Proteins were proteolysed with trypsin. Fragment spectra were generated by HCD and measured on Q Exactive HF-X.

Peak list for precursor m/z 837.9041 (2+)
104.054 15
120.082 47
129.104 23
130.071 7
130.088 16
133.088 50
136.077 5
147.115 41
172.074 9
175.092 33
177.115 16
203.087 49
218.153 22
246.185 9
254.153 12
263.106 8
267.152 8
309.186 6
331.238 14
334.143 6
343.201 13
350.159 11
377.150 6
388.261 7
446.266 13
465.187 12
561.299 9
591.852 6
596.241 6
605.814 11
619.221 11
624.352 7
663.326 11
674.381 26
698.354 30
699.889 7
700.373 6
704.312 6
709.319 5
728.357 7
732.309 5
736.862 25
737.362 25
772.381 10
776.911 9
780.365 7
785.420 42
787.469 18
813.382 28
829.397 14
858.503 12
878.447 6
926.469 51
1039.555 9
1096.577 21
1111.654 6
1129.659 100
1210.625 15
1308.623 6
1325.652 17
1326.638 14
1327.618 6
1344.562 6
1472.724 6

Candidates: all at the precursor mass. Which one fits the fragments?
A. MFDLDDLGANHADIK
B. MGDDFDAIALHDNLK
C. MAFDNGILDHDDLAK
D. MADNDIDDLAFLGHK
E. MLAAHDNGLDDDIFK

C; MAFDNGILDHDDLAK. Number of matched b and y ions: 3 for A, 2 for B, 21 for C, 5 for D and 2 for E.

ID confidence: high, 99%
Peak labels: 147.115 -> y1, 218.153 -> y2, 331.238 -> y3, 446.266 -> y4, 561.299 -> y5, 698.354 -> y6, 813.382 -> y7, 926.469 -> y8, 1039.555 -> y9, 1096.577 -> y10, 1210.625 -> y11, 605.814 -> y11++, 1325.652 -> y12, 663.326 -> y12++, 1472.724 -> y13, 736.862 -> y13++, 772.381 -> y14++, 203.087 -> b2, 350.159 -> b3, 465.187 -> b4, 1344.562 -> b12, 129.104 -> y1-H2O, 130.088 -> y1-NH3, 1308.623 -> y12-NH3, 728.357 -> y13-NH3++, 619.221 -> b6-NH3, 732.309 -> b7-NH3, 175.092 -> a2, 829.397 -> precursor-NH3++, 172.074 -> internal NG, 263.106 -> internal FD, 334.143 -> internal AFD, 377.150 -> internal FDN, 104.054 -> imm(M), 120.082 -> imm(F), 737.362 -> y13++ isotope